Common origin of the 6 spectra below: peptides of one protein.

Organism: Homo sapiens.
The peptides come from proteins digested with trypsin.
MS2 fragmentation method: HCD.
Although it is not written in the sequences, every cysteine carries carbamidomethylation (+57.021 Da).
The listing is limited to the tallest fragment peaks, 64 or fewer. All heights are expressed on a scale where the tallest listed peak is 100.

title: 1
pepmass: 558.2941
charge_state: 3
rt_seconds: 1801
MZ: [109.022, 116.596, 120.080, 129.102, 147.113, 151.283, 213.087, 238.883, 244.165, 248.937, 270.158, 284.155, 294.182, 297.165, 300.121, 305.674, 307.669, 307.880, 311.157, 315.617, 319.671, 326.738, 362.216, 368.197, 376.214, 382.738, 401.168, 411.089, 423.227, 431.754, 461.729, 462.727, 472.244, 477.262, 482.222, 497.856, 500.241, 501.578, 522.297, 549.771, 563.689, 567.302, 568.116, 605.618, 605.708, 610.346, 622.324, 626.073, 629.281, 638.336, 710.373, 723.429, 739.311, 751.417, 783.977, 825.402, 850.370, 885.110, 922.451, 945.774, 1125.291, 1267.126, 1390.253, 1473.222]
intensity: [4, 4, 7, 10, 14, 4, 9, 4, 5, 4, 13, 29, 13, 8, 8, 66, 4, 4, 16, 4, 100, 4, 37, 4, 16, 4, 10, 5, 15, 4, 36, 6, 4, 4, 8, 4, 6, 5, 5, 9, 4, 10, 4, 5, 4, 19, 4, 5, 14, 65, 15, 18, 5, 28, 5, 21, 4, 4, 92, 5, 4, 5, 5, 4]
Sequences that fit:
- PGRQQAIPDSTVEFK, 99%
Peak identities:
319.671: b6^2
922.451: y8
638.336: b6
461.729: y8^2
284.155: b5^2
751.417: b7
825.402: y7
610.346: a6
723.429: a7
311.157: b6-17^2
376.214: b7^2
710.373: y6
423.227: y3
629.281: int(PDSTVE)
147.113: y1
294.182: y2
567.302: b5
129.102: y1-18
401.168: int(PDST)
213.087: int(PD)
300.121: int(PDS)
120.080: imm F
522.297: y4

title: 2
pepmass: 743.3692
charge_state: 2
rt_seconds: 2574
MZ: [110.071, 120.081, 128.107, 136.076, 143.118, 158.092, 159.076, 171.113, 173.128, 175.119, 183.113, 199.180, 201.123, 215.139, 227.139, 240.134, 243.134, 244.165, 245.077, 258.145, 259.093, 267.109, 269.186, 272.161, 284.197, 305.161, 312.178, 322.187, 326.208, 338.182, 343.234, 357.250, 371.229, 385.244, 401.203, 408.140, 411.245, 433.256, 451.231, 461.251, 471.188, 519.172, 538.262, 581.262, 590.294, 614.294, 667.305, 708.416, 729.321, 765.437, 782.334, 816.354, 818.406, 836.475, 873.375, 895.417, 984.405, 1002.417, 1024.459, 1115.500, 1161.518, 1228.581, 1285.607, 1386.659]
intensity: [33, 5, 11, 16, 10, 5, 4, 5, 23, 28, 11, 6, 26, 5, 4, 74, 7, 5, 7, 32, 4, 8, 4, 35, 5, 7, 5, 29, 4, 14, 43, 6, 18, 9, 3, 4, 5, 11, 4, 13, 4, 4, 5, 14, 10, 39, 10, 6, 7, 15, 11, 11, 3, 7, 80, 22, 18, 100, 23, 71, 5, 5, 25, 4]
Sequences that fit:
- VTGLIEGSDYQ[Deamidated]FR, 99%
Peak identities:
1002.417: y8
873.375: y7
240.134: b3-18
1115.500: y9
343.234: a4
614.294: y4
272.161: int(TGL)
258.145: b3
322.187: y2
175.119: y1
201.123: b2
1285.607: y11
173.128: a2
371.229: b4
984.405: y8-18
136.076: imm Y
816.354: y6
183.113: b2-18
143.118: int(GL-28)
385.244: int(TGLI)
243.134: int(IE)
305.161: y2-17
729.321: y5
1228.581: y10
171.113: int(GL)
215.139: int(IE-28)
158.092: y1-17
120.081: imm F
284.197: int(GLI)
159.076: int(TG)
408.140: int(DYQ[Deamidated])
451.231: y3
1386.659: y12

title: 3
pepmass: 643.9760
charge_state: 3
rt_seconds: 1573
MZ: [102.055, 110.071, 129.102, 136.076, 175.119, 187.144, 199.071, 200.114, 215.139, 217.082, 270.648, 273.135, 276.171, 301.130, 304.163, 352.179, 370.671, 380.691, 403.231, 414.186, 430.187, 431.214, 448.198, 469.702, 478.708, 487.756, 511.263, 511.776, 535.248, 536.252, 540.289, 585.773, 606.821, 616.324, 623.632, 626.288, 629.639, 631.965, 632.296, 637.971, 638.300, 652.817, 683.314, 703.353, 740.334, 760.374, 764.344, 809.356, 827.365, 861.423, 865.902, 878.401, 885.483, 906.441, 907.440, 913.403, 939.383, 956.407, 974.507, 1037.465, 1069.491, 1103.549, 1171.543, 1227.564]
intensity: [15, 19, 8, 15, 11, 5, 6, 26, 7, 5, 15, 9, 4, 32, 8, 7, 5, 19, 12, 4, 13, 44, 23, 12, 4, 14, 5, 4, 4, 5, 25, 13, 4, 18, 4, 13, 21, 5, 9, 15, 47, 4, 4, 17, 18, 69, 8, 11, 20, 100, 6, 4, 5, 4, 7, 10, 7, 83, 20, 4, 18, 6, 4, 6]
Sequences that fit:
- [Carbamyl]-RPVDDGGSEITGYHVER, 99%
Peak identities:
861.423: y7
956.407: b9
760.374: y6
638.300: prec-17^3
431.214: y7^2
301.130: int(YH)
200.114: b1
540.289: y4
974.507: y8
827.365: b8
110.071: imm H
380.691: y6^2
1069.491: b10
740.334: b7
703.353: y5
102.055: imm E
270.648: y4^2
136.076: imm Y
637.971: prec-18^3
487.756: y8^2
585.773: b11^2
626.288: b5
403.231: y3
469.702: b9-18^2
809.356: b8-18
175.119: y1
273.135: int(YH-28)
764.344: b14^2
304.163: y2
939.383: b9-17
215.139: int(IT)
352.179: y5^2
1103.549: y9
1227.564: b12
865.902: y16^2
199.071: int(SE-18)
511.263: b4
217.082: int(SE)
187.144: int(IT-28)
370.671: b7^2
535.248: b10^2
414.186: b8^2
652.817: y12^2
878.401: b16^2
478.708: b9^2
683.314: b6

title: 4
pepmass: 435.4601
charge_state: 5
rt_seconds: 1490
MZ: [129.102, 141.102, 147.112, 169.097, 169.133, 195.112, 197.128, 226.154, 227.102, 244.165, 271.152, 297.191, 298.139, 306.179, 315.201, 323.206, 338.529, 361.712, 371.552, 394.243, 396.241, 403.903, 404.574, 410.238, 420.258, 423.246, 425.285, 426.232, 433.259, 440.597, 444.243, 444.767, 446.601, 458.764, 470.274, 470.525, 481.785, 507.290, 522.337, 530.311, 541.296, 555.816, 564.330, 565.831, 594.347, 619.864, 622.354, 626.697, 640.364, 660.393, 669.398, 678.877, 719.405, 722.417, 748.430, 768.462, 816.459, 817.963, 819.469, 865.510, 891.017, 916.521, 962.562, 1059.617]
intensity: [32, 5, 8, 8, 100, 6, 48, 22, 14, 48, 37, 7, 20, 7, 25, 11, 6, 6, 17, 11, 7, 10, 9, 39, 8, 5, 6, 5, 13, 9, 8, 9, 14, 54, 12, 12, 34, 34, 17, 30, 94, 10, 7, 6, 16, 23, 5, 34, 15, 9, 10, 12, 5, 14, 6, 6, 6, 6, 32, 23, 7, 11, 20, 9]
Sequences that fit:
- VPVPPAKKPEAPPPKVPEAPK, 99%
Peak identities:
169.133: a2
541.296: y5
197.128: b2
244.165: y2
271.152: y5^2
481.785: y9^2
626.697: y18^3
129.102: y1-18
530.311: y10^2
315.201: y3
865.510: y8
226.154: y2-18
298.139: int(PEA)
962.562: y9
522.337: int(PPAKK)
594.347: y17^3
640.364: y6
227.102: int(PE)
433.259: y8^2
678.877: y13^2
394.243: int(PPAK)
323.206: int(PPK)
1059.617: y10
404.574: b12^3
147.112: y1
420.258: int(PPPK)
444.243: y4
169.097: int(PA)
297.191: y3-18
891.017: y17^2
768.462: y7
425.285: int(PAKK)
195.112: int(PP)
565.831: y11^2
141.102: int(PA-28)
622.354: y6-18
426.232: y4-18

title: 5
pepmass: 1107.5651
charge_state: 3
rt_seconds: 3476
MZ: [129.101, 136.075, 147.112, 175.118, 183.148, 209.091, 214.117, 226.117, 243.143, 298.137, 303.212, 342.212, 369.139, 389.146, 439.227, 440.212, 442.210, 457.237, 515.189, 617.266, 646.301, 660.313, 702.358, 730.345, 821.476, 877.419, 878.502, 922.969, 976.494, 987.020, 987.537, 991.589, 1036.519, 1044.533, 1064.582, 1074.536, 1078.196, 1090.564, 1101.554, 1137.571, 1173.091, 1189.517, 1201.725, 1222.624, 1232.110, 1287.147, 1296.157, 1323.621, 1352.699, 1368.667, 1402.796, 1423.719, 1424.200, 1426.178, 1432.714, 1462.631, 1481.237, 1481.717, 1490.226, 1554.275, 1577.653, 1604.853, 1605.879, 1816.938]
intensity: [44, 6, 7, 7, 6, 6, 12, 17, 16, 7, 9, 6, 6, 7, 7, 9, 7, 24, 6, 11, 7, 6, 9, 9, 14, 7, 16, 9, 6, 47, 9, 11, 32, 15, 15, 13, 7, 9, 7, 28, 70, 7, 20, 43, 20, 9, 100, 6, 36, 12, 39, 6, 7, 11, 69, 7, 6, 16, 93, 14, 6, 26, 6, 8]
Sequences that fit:
- VNKDCIFVAWDRPDSDGGSPIIGYLIERK, 99%
Peak identities:
1296.157: y23^2
1490.226: y26^2
1173.091: y21^2
1432.714: y25^2
987.020: y18^2
129.101: y1-18
1222.624: y22^2
1402.796: y13
1352.699: y24^2
1036.519: y27^3
1137.571: y20^2
1604.853: y15
457.237: b4
1201.725: y10
1481.717: y26-17^2
243.143: int(NK)
878.502: y7
1044.533: y19^2
821.476: y6
1554.275: y27^2
1074.536: y28^3
214.117: b2
991.589: y8
617.266: b5
1287.147: y23-18^2
730.345: b6
440.212: b4-17
303.212: y2
702.358: a6
1816.938: y17
389.146: int(DCI)
1424.200: y25-17^2
877.419: b7
147.112: y1
439.227: b4-18
1101.554: prec-18^3
342.212: b3
1423.719: y25-18^2
976.494: b8
1323.621: b24-17^2
136.075: imm Y

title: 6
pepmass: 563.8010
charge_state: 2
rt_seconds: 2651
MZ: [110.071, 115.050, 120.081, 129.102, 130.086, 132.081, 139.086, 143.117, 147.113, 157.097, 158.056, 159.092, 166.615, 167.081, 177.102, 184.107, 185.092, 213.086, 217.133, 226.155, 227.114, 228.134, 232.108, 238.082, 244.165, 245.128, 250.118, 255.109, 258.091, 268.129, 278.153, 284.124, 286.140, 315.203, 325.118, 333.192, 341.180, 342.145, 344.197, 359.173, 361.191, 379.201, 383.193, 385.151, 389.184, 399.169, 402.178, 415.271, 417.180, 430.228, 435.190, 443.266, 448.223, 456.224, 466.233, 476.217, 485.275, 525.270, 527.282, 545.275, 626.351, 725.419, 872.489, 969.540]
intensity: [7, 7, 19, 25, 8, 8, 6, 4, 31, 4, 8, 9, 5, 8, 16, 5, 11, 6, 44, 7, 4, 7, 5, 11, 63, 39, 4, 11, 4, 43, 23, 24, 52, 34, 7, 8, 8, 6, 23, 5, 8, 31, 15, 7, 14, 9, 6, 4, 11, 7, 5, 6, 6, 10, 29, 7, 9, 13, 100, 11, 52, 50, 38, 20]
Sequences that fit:
- [Carbamyl]-NPFVVPDAPK, 99%
Peak identities:
527.282: y5
244.165: y2
626.351: y6
725.419: y7
217.133: int(PF-28)
245.128: int(PF)
872.489: y8
315.203: y3
147.113: y1
129.102: y1-18
284.124: int(PDA)
344.197: int(PFV)
969.540: y9
120.081: imm F
383.193: int(VPDA)
255.109: b2
238.082: b2-17
185.092: int(PD-28)
485.275: y9^2
158.056: b1
130.086: y1-17
430.228: y4
226.155: y2-18
385.151: b3-17
213.086: int(PD)
402.178: b3
443.266: int(PFVV)
227.114: a2

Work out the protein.
Titin (TTN, Q8WZ42).